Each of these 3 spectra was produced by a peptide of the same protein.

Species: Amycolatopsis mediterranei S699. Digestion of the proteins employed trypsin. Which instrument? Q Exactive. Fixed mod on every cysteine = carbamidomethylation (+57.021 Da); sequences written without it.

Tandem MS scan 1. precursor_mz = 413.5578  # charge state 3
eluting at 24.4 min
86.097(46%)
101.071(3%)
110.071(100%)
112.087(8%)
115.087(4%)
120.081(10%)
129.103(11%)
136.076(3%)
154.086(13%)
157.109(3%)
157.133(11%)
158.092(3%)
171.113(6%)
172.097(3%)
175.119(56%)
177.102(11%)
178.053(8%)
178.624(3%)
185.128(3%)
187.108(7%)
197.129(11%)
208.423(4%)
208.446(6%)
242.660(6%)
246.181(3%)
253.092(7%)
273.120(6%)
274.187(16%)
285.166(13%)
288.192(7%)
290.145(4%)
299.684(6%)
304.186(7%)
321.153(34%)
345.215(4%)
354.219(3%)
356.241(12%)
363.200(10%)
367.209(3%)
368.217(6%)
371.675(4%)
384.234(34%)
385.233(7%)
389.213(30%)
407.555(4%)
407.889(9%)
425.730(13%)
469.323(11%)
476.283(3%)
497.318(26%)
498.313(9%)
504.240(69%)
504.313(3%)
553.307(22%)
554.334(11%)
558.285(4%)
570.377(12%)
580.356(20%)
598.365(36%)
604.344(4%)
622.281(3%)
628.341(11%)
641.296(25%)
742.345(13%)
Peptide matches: {"RQVLTHDVDR": "confident"}
Fragment annotation: 110.071 Imm-H, 504.240 y4, 175.119 y1, 86.097 Imm-L/I, 598.365 b5, 321.153 y5++, 384.234 b3, 389.213 y3, 497.318 b4, 641.296 y5, 580.356 b5-H2O, 742.345 y6, 285.166 b2, 425.730 b7++, 356.241 a3, 469.323 a4, 112.087 Imm-R-NH3, 253.092 HD internal, 368.217 b6++, 299.684 b5++, 273.120 y2-NH3, 407.555 precursor-H2O+++, 371.675 y6++, 290.145 y2, 367.209 b3-NH3, 158.092 y1-NH3, 101.071 Imm-Q, 157.109 y1-H2O

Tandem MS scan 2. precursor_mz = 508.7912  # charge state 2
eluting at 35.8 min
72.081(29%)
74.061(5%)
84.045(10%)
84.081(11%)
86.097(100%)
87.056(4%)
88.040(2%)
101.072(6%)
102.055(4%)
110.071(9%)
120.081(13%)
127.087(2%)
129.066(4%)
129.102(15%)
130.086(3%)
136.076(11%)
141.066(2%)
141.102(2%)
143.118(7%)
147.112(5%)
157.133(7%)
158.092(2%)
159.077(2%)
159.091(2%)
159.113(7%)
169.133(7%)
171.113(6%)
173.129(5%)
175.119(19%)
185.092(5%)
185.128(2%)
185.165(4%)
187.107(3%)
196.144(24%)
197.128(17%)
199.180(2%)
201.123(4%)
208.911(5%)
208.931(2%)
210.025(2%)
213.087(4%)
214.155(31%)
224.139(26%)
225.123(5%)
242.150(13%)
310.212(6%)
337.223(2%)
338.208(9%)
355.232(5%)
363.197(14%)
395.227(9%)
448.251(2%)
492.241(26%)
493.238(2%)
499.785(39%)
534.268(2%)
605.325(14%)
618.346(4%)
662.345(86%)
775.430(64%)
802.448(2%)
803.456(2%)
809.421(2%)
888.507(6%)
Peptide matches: {"QLIGLESTR": "confident"}
Fragment annotation: 86.097 Imm-L/I, 662.345 y6, 775.430 y7, 499.785 precursor-H2O++, 214.155 a2, 492.241 y4, 224.139 b2-H2O, 175.119 y1, 605.325 y5, 363.197 y3, 242.150 b2, 84.045 Imm-E-H2O, 338.208 b3-NH3, 395.227 b4-NH3, 143.118 IG-CO internal, 101.072 a1, 171.113 IG internal, 888.507 y8, 74.061 Imm-T, 355.232 b3, 225.123 b2-NH3, 102.055 Imm-E, 158.092 y1-NH3, 337.223 b3-H2O

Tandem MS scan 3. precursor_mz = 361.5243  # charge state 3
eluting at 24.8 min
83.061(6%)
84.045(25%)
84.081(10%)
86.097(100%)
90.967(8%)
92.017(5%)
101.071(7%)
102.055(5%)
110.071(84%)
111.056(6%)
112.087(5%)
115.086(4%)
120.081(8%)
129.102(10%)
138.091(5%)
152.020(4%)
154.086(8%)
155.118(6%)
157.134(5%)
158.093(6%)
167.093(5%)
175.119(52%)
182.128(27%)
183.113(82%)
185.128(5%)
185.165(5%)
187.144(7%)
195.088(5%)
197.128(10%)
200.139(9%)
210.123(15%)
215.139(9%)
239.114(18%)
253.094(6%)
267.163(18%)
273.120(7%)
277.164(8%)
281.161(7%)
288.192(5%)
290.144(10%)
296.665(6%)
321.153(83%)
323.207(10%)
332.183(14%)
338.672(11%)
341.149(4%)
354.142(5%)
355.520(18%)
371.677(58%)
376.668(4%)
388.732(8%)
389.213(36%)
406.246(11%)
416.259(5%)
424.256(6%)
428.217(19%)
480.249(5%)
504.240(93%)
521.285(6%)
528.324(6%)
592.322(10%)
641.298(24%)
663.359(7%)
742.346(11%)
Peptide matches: {"QVLTHDVDR": "confident"}
Fragment annotation: 86.097 Imm-L/I, 504.240 y4, 110.071 Imm-H, 321.153 y5++, 371.677 y6++, 175.119 y1, 389.213 y3, 84.045 Imm-Q-NH3, 641.298 y5, 428.217 y7++, 355.520 precursor-H2O+++, 239.114 TH internal, 210.123 b2-H2O, 742.346 y6, 338.672 b6-H2O++, 197.128 LT-H2O internal, 323.207 b3-H2O, 290.144 y2, 215.139 LT internal, 200.139 a2, 273.120 y2-NH3, 281.161 b5-H2O++, 101.071 a1, 187.144 LT-CO internal, 424.256 b4-H2O, 158.093 y1-NH3, 253.094 HD internal, 112.087 Imm-R-NH3, 354.142 THD internal

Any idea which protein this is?
Trehalose-6-phosphate synthase (RAM_44490, A0A9R0P710).

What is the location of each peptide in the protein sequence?
QLIGLESTR (214-222), RQVLTHDVDR (456-465), QVLTHDVDR (457-465).

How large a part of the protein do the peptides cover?
19 of 480 residues covered (4%).